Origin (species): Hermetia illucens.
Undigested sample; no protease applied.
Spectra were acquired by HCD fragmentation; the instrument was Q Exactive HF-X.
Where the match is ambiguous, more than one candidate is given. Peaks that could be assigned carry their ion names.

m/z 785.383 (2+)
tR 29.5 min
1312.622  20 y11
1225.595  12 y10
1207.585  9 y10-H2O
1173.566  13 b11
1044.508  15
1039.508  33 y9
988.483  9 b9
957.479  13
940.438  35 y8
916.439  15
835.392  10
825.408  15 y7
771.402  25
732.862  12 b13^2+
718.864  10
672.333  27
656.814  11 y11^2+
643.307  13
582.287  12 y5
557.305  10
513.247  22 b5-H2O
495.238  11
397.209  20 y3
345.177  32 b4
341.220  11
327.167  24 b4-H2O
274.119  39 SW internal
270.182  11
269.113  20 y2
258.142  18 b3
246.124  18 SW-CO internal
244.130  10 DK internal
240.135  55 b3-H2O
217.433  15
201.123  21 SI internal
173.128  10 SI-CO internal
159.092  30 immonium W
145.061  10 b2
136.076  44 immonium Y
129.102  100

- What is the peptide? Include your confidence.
  * GSISWVDKDGQKYS, 99%

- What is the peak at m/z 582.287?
  That's y5 at m/z 582.287, in other words the last 5 residues (GQKYS), charge 1+.